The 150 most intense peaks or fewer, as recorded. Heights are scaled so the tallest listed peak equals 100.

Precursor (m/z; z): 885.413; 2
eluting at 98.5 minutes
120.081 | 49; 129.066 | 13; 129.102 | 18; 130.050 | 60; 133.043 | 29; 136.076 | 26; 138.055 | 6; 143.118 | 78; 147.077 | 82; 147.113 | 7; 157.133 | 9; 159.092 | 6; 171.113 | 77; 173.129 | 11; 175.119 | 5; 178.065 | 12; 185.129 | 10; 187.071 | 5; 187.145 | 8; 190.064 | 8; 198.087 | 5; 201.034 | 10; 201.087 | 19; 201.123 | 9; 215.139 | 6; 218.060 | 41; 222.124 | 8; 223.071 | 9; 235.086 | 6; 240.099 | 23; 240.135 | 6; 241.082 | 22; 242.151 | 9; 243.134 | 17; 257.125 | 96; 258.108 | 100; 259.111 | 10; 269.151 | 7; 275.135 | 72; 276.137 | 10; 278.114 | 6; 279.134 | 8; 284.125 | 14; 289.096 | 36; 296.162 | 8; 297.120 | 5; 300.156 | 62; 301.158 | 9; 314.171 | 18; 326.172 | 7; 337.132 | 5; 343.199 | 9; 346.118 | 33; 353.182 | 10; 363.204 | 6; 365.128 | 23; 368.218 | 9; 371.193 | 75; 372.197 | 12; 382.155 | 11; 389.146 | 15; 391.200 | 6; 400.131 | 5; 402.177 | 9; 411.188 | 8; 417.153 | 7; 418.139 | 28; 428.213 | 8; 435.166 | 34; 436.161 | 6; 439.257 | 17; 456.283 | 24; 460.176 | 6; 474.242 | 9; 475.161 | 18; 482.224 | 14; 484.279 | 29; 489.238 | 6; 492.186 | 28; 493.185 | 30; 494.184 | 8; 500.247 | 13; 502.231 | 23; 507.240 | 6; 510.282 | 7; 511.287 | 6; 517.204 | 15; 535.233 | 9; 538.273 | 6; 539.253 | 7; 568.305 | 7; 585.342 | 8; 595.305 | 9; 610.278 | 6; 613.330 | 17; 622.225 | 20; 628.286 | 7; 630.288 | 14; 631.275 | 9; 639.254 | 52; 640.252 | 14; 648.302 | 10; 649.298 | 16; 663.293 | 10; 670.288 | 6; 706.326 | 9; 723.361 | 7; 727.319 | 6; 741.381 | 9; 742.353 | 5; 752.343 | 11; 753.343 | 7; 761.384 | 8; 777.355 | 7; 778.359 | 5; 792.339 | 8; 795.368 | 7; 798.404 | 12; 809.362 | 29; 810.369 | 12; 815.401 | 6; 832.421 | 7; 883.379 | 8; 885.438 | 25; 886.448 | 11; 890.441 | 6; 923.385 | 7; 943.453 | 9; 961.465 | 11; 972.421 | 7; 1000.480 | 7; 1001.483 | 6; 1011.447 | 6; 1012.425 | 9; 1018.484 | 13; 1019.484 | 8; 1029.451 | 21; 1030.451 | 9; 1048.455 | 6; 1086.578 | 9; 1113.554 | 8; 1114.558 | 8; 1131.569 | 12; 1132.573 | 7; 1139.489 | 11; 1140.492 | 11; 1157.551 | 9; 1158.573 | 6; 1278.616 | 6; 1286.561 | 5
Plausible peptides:
#1 GLEALEQGYGLFGC[+57.0215]QQ (confidence 0.99)
Modifications: carbamidomethylation on C14
Molecular formula: C77H116N20O26S
Monoisotopic mass: 1768.8090 Da
Share of listed intensity explained: 69%
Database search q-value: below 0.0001
Protein match: Complement C3 (LOC127354389, A0A8C4HN87)
Protein positions: 1626-1641
Measured neutral mass: 1768.811 Da
Assignments: immonium F (120.081), y1-H2O (129.066), y1-NH3 (130.050), immonium C(cam) (133.043), immonium Y (136.076), a2 (143.118), y1 (147.077), AL-CO internal (157.133), b2 (171.113), AL internal (185.129), GC[+57.0215]-CO internal (190.064), EA internal (201.087), LE-CO internal (215.139), GC[+57.0215] internal (218.060), LE internal (243.134), y2-H2O (257.125), y2-NH3 (258.108), y2-NH3 M+1 (259.111), y2 (275.135), y2 M+1 (276.137), GYG internal (278.114), C[+57.0215]Q internal (289.096), LEA-H2O internal (296.162), b3 (300.156), b3 M+1 (301.158), LEA internal (314.171), a4 (343.199), GC[+57.0215]Q internal (346.118), b4-H2O (353.182), FGC[+57.0215] internal (365.128), b4 (371.193), b4 M+1 (372.197), GYGL internal (391.200), y3-H2O (417.153), y3-NH3 (418.139), LEQG internal (428.213), y3 (435.166), a5 (456.283), y4-NH3 (475.161), b5 (484.279), y4 (492.186), FGC[+57.0215]Q internal (493.185), FGC[+57.0215]Q internal M+1 (494.184), b6-H2O (595.305), y5-NH3 (622.225), y5 (639.254), y5 M+1 (640.252), b7-H2O (723.361), b7 (741.381), y6 (752.343), y6 M+1 (753.343), y7-NH3 (792.339), b8 (798.404), y7 (809.362), y7 M+1 (810.369), b9-H2O (943.453), b9 (961.465), y8 (972.421), b10-H2O (1000.480), b10-H2O M+1 (1001.483), y9-NH3 (1012.425), b10 (1018.484), b10 M+1 (1019.484), y9 (1029.451), y9 M+1 (1030.451), b11-H2O (1113.554), b11-H2O M+1 (1114.558), b11 (1131.569), b11 M+1 (1132.573), y11 (1286.561)

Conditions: Sample origin: Dicentrarchus labrax. Conditions of this sample: material: blood serum. Protein digestion was performed with trypsin. Data were collected on Orbitrap Exploris 480.